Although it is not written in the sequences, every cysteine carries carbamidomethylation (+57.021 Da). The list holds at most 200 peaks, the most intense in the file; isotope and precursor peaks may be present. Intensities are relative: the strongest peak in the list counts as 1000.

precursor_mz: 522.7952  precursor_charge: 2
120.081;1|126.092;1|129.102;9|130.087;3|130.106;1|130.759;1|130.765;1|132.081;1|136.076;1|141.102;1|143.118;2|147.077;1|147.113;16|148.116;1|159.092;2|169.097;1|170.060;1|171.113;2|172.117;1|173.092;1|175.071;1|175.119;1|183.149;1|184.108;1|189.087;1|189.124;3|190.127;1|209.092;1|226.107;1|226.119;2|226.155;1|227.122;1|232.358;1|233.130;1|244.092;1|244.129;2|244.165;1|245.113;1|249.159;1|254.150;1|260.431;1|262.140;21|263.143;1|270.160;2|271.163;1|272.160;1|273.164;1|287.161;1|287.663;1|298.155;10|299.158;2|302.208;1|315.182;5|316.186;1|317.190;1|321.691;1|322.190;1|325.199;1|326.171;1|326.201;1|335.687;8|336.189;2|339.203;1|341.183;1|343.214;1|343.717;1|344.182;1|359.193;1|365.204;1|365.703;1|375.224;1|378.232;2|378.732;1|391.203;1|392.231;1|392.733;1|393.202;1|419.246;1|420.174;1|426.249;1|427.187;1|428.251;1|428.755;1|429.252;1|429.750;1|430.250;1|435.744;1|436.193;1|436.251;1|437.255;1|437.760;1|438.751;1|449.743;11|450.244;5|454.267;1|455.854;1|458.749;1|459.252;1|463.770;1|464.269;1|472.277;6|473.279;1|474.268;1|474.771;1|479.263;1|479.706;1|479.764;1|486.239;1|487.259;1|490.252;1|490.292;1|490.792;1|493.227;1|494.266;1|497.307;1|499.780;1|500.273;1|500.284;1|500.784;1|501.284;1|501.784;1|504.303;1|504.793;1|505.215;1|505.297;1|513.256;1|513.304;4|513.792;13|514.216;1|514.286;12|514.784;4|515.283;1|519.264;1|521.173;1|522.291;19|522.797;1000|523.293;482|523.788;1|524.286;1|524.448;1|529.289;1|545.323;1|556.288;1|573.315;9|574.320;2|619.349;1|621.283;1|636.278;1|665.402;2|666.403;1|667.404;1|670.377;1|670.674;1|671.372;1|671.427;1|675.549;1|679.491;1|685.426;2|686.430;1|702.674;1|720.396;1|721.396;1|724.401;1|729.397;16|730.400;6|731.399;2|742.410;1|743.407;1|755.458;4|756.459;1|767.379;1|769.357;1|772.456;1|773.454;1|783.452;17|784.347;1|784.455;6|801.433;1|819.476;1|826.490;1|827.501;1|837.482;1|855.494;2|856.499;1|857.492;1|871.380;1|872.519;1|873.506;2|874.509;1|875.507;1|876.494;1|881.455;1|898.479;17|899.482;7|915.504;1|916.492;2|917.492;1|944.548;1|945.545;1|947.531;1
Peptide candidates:
  PARTFPIDK	secure, 99%
Modified residues: none
Molecular formula: C48H77N13O13
Calculated monoisotopic mass: 1043.5764 Da
Share of listed intensity explained: 66%
What each peak is:
imm(F) 120.08
y1-H2O 129.10
y1-NH3 130.09
y1-H2O iso1 130.11
a2 141.10
y1 147.11
y1 iso1 148.12
b2 169.10
y2-H2O 244.13
y2-NH3 245.11
y2 262.14
y2 iso1 263.14
b5 2+ 287.16
b5 2+ iso1 287.66
b3 325.20
int PID 326.17
b3 iso1 326.20
b6 2+ 335.69
b6 2+ iso1 336.19
y3 375.22
b7 2+ 392.23
b7 2+ iso1 392.73
b4 426.25
y7 2+ 438.75
b8 2+ 449.74
b8 2+ iso1 450.24
y4-H2O 454.27
y4 472.28
y4 iso1 473.28
y8 2+ 474.27
y8 2+ iso1 474.77
precursor-H2O 2+ 513.79
precursor-NH3 2+ 514.29
precursor-NH3 2+ iso1 514.78
precursor-NH3 2+ iso2 515.28
precursor 2+ 522.80
a5 545.32
b5-NH3 556.29
b5 573.32
b5 iso1 574.32
y5 619.35
y6 720.40
y6 iso1 721.40
a7 755.46
a7 iso1 756.46
b7 783.45
b7 iso1 784.46
y7 876.49
b8-NH3 881.46
b8 898.48
b8 iso1 899.48
y8 947.53

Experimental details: The sample: run type: standard. Dissociation method: HCD. The sample consists of synthetic peptides.